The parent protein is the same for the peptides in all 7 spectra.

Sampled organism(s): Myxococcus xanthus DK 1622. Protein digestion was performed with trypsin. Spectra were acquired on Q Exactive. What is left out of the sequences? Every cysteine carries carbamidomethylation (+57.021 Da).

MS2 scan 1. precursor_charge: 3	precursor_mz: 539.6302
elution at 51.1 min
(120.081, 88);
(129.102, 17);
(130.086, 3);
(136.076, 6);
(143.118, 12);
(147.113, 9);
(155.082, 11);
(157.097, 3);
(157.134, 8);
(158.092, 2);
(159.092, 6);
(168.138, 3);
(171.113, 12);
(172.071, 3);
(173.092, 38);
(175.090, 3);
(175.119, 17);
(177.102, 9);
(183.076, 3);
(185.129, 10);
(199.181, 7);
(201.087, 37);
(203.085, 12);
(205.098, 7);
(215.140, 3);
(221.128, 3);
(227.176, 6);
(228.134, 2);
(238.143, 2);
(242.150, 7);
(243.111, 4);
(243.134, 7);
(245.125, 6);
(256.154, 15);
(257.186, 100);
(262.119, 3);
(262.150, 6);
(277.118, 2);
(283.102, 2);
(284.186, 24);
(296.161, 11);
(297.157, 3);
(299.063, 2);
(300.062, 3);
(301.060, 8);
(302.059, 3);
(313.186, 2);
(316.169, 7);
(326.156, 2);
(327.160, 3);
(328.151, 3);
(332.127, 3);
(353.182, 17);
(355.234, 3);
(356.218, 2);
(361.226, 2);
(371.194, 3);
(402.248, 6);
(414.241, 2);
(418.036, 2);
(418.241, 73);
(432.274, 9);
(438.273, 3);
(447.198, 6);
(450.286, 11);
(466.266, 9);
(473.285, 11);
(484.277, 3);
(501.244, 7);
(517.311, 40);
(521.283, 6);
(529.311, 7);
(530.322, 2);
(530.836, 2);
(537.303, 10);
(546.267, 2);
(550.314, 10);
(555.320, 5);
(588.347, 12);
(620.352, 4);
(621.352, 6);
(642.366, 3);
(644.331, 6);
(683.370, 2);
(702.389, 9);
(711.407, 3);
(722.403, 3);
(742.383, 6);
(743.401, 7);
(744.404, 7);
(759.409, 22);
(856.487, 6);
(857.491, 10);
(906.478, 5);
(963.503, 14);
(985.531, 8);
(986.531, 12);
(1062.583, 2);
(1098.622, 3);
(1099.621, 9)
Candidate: EALGLAVGFGNAVGVSR
Probability: 99%
Fragment ions: y1 175.12, y2 262.15, y3 361.23, y4 418.24, y5 517.31, y6 588.35, y7 702.39, y8 759.41, y9 906.48, y10 963.50, y11 1062.58, b2 201.09, b4 371.19, b5 484.28, b6 555.32, b8 711.41, y1-NH3 158.09, y2-NH3 245.13, y8-NH3 742.38, b2-H2O 183.08, b3-H2O 296.16, b4-H2O 353.18, b5-H2O 466.27, b6-H2O 537.30, a2 173.09, internal VG-CO 129.10, internal LG-CO 143.12, internal VG 157.10, internal AL-CO 157.13, internal LG 171.11, internal GN 172.07, internal GF-CO 177.10, internal AL 185.13, internal GF 205.10, internal AVG 228.13, internal ALG 242.15, internal GNA 243.11, internal GFG 262.12, internal ALGL 355.23, immonium F 120.08

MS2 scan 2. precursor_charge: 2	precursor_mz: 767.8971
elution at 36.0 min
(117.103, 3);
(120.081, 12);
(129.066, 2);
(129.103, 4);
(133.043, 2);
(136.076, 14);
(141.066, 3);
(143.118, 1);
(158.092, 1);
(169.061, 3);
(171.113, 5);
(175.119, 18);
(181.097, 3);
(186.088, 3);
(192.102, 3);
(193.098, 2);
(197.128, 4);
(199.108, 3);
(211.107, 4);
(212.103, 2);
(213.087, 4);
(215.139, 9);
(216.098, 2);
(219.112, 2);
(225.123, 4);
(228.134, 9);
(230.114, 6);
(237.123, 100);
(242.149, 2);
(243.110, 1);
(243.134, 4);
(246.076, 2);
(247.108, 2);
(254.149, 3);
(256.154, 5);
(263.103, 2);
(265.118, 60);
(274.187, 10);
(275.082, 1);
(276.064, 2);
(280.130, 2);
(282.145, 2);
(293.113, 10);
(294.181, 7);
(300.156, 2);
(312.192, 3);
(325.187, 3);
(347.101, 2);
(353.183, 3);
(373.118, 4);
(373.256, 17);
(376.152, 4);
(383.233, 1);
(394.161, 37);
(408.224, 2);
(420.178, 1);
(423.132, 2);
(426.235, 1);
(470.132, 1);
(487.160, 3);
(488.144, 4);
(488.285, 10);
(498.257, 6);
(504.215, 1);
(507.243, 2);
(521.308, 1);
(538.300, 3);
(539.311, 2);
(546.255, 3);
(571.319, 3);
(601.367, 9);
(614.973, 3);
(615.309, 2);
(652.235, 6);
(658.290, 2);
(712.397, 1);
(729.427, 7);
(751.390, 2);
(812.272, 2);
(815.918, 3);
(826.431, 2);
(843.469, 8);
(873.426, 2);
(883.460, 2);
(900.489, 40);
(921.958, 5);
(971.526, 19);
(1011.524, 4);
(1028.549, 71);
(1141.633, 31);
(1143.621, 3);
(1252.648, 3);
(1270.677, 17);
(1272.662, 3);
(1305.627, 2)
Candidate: TYELGAGNQLDVVR
Probability: 99%
Fragment ions: y1 175.12, y2 274.19, y3 373.26, y4 488.29, y5 601.37, y6 729.43, y7 843.47, y8 900.49, y9 971.53, y10 1028.55, y11 1141.63, y11++ 571.32, y12 1270.68, b2 265.12, b3 394.16, b4 507.24, y1-NH3 158.09, y6-NH3 712.40, y8-NH3 883.46, y10-NH3 1011.52, b2-H2O 247.11, b3-H2O 376.15, b5-H2O 546.26, a2 237.12, internal GA 129.07, internal LG-CO 143.12, internal LG 171.11, internal GAG 186.09, internal EL-CO 215.14, internal EL-H2O 225.12, internal QL 242.15, internal NQ 243.11, internal EL 243.13, internal ELG-H2O 282.15, internal YE 293.11, internal ELG 300.16, immonium Y 136.08

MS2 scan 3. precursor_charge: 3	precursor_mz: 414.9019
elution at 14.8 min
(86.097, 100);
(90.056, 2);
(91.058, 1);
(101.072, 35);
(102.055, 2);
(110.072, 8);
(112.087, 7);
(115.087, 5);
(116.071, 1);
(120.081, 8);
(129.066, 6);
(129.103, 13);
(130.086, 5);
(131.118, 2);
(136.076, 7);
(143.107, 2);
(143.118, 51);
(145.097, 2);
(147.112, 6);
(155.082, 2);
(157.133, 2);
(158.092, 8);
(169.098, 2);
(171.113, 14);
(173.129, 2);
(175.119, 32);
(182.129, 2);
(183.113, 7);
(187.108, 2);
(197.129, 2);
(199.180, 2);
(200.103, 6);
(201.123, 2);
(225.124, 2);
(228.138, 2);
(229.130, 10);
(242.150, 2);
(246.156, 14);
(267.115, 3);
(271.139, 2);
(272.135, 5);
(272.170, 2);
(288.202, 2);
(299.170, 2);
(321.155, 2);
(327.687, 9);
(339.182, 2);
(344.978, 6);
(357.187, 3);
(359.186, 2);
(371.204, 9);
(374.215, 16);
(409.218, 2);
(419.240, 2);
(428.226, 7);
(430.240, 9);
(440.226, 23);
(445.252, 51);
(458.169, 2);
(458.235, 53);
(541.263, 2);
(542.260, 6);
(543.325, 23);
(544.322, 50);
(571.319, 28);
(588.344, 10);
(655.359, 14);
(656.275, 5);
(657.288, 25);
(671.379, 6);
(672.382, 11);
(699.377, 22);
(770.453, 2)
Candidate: RDVSIQVAQAR
Probability: 99%
Fragment ions: y1 175.12, y2 246.16, y3 374.22, y4 445.25, y5 544.32, y6 672.38, b2 272.14, b3 371.20, b4 458.24, b5 571.32, b6 699.38, y1-NH3 158.09, y2-NH3 229.13, y3-NH3 357.19, y4-NH3 428.23, b4-H2O 440.23, a4 430.24, a5 543.33, a6 671.38, internal VA-CO 143.12, internal VS-H2O 169.10, internal VA 171.11, internal SI-CO 173.13, internal SI-H2O 183.11, internal VS 187.11, internal AQ 200.10, internal SI 201.12, internal IQ 242.15, internal AQA 271.14, internal QVA 299.17, immonium L/I 86.10, immonium Q 101.07, immonium R-NH3 112.09

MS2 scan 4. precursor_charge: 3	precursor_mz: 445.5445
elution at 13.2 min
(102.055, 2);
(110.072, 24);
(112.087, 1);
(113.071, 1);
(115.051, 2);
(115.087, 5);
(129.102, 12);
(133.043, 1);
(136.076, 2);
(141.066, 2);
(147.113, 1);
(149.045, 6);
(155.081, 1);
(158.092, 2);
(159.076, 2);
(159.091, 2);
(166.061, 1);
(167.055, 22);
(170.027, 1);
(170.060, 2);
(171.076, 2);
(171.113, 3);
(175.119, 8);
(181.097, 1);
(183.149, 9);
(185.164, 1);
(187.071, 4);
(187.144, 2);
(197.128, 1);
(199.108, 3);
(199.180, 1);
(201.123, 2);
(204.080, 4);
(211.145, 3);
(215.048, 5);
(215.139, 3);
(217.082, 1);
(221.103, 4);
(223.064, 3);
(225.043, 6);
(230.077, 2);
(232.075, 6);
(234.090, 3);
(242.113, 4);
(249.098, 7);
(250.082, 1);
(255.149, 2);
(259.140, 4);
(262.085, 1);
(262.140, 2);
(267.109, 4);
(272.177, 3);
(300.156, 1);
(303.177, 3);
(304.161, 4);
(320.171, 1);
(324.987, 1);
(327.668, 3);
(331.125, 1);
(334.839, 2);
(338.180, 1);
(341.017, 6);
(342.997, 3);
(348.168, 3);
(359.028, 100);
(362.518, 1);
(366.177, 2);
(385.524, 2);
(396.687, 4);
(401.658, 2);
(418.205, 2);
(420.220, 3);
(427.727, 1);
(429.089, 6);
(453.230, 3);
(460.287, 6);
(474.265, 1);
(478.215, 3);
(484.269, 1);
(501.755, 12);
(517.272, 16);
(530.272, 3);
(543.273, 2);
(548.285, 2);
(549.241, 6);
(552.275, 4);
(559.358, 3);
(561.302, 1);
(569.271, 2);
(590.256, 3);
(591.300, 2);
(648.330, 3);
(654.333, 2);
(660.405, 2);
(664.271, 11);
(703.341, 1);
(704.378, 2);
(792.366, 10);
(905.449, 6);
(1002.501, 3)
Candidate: ACTPLKDMNER
Probability: 99%
Fragment ions: y1 175.12, y2 304.16, y3 418.21, y4 549.24, y5 664.27, y6 792.37, y6++ 396.69, y7 905.45, y7++ 453.23, y8 1002.50, y8++ 501.76, y8+++ 334.84, y9++ 552.28, b2 232.08, y1-NH3 158.09, y9-H2O++ 543.27, b6-NH3 654.33, b6-NH3++ 327.67, a2 204.08, immonium E 102.06, immonium R-NH3 112.09, immonium C(cam) 133.04
Likely also present: GELISEDK, charge 2, m/z 445.73; its peaks: y1 147.11, b2 187.07, y2 262.14, b3 300.16, y4 478.22, y5 591.30, y6 704.38

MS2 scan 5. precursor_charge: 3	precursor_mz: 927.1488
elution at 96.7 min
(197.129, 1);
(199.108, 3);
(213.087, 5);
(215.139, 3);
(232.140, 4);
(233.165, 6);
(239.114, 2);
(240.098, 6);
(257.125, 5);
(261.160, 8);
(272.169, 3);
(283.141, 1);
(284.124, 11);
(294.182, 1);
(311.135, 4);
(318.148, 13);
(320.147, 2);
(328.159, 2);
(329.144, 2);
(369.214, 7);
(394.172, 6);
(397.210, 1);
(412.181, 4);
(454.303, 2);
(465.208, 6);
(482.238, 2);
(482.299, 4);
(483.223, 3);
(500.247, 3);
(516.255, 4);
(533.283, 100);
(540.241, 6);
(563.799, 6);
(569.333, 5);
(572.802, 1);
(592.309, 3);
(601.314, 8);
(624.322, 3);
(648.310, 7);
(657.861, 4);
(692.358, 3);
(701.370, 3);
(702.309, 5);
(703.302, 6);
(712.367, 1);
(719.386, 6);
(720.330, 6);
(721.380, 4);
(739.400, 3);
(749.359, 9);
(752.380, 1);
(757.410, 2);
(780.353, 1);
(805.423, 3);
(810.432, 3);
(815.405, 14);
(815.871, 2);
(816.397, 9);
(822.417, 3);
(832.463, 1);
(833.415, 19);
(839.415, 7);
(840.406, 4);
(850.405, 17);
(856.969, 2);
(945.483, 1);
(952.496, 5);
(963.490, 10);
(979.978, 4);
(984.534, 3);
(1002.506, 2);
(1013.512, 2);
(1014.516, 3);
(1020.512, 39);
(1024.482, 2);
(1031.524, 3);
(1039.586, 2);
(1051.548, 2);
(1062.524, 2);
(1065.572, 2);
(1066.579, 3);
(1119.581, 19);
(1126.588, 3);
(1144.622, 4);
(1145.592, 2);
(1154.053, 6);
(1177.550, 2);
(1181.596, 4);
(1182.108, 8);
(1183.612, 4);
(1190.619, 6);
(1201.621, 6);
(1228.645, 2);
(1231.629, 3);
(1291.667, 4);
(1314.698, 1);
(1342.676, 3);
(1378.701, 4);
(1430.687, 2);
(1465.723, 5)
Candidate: QQATAGYLPTLGLSSTAVGLTTDPGFGR
Probability: 99%
Fragment ions: y2 232.14, y5 533.28, y6 648.31, y7 749.36, y8 850.41, y9 963.49, y10 1020.51, y11 1119.58, y12 1190.62, y13 1291.67, y14 1378.70, y15 1465.72, b2 257.13, b3 328.16, b5 500.25, b7 720.33, b8 833.42, b10 1031.52, b12 1201.62, b13 1314.70, y5-NH3 516.26, y9-H2O 945.48, y10-H2O 1002.51, b2-H2O 239.11, b2-NH3 240.10, b3-NH3 311.14, b4-NH3 412.18, b5-H2O 482.24, b5-NH3 483.22, b6-NH3 540.24, b7-NH3 703.30, b8-H2O 815.41, b8-NH3 816.40, b10-H2O 1013.51, b11-H2O 1126.59, b12-H2O 1183.61, a8 805.42, internal TL-H2O 197.13, internal PT 199.11, internal DP 213.09, internal TL 215.14, internal PTLG 369.21, internal PTLGL 482.30, internal PTLGLS 569.33, b10-H2O M+1 1014.52

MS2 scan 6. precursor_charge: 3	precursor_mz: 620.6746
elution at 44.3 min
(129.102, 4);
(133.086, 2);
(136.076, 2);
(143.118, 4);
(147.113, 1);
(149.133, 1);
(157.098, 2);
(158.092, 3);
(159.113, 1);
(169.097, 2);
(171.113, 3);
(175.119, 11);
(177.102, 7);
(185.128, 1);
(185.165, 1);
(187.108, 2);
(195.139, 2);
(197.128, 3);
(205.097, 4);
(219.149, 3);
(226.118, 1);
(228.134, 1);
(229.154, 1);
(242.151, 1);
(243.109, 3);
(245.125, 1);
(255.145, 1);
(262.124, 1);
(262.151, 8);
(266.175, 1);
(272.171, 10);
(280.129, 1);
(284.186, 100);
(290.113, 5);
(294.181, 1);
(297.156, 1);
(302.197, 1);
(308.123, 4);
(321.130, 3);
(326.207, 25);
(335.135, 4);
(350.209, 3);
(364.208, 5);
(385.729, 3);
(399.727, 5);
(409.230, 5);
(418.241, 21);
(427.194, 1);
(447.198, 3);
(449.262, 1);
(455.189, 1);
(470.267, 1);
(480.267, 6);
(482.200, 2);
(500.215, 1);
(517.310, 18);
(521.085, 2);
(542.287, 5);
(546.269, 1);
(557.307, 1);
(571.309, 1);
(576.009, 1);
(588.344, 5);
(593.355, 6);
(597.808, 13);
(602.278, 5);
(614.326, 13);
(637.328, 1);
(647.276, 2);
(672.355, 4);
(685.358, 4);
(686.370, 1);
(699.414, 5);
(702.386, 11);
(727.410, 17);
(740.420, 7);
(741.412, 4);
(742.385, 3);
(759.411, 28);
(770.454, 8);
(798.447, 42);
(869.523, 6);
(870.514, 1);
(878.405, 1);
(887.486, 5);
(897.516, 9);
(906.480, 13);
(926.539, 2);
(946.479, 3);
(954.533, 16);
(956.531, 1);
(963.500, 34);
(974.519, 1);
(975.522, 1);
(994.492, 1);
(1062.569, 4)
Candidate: SREALGLAVGFGNAVGVSR
Probability: 99%
Fragment ions: y1 175.12, y2 262.15, y4 418.24, y5 517.31, y6 588.34, y7 702.39, y8 759.41, y9 906.48, y10 963.50, y11 1062.57, b5 557.31, b6 614.33, b7 727.41, b7++ 364.21, b8 798.45, b8++ 399.73, b9 897.52, b9++ 449.26, b10 954.53, b14++ 672.36, y1-NH3 158.09, y2-NH3 245.13, y7-NH3 685.36, y8-NH3 742.39, y10-NH3 946.48, b4-NH3 427.19, a7 699.41, a8 770.45, a9 869.52, a10 926.54, internal VG-CO 129.10, internal LG-CO 143.12, internal VG 157.10, internal VS-CO 159.11, internal VS-H2O 169.10, internal LG 171.11, internal GF-CO 177.10, internal AL 185.13, internal VS 187.11, internal GF 205.10, internal AVG 228.13, internal ALG 242.15, internal GNA 243.11

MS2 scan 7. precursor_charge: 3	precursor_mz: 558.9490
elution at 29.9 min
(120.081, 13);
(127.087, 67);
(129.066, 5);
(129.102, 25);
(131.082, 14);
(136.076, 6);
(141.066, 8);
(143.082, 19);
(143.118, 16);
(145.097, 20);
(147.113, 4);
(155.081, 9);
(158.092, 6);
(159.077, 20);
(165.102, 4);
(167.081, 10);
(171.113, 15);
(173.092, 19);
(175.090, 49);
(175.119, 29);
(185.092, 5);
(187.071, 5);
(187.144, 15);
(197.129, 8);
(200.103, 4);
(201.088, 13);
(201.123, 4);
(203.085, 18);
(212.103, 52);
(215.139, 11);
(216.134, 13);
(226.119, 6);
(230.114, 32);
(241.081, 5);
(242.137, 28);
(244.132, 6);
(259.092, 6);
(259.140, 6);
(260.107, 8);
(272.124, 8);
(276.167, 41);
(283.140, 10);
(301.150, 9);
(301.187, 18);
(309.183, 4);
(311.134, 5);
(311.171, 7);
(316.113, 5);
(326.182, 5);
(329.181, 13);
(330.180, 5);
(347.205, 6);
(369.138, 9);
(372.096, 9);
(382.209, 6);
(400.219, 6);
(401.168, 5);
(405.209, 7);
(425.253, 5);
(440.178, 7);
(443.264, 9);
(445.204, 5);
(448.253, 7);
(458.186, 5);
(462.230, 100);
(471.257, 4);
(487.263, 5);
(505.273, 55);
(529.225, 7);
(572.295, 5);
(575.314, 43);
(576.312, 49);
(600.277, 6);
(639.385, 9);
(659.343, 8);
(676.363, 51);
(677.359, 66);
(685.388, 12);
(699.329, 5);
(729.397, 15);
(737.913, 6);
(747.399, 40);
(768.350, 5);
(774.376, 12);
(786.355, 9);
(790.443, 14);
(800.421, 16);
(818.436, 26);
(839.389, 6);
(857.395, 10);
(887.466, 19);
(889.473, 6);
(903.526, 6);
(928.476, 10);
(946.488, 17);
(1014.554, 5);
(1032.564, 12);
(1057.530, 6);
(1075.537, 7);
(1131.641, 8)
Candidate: ASAVAAEEGAAATLGETR
Probability: 99%
Fragment ions: y1 175.12, y2 276.17, y3 405.21, y4 462.23, y5 575.31, y6 676.36, y7 747.40, y8 818.44, y9 889.47, y10 946.49, y11 1075.54, b2 159.08, b3 230.11, b4 329.18, b5 400.22, b6 471.26, b9 786.36, b10 857.40, y1-NH3 158.09, y2-NH3 259.14, y4-NH3 445.20, y8-H2O 800.42, y10-H2O 928.48, y11-H2O 1057.53, b2-H2O 141.07, b3-H2O 212.10, b4-H2O 311.17, b5-H2O 382.21, b9-H2O 768.35, b10-H2O 839.39, a2 131.08, a4 301.19, a6 443.26, internal GA 129.07, internal AA 143.08, internal AV-CO 143.12, internal AT-CO 145.10, internal AT-H2O 155.08, internal AV 171.11, internal AT 173.09, internal EG 187.07, internal TL-CO 187.14, internal TL-H2O 197.13, internal GAA 200.10, internal AE 201.09, internal TL 215.14, internal EE-H2O 241.08, internal EE 259.09, internal AAE 272.12, internal EEG 316.11, internal AAEE 401.17
Likely also present: AMGASKVELLTAGTTAR, charge 3, m/z 559.64; its peaks: b2 203.09, b3 260.11, y3 347.21, y4 448.25, y5 505.27, y6 576.31, y7 677.36, b8 774.38, y8 790.44, b9 887.47, y9 903.53, y10 1032.56, y11 1131.64

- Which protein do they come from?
  Efflux transporter, HAE1 family, outer membrane efflux protein (MXAN_5030, Q1D2D8).

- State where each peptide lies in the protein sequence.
  ASAVAAEEGAAATLGETR (151-168), TYELGAGNQLDVVR (209-222), SREALGLAVGFGNAVGVSR (244-262), EALGLAVGFGNAVGVSR (246-262), ACTPLKDMNER (276-286), QQATAGYLPTLGLSSTAVGLTTDPGFGR (304-331), RDVSIQVAQAR (374-384).

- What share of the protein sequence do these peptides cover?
  101 of its 462 residues (22%).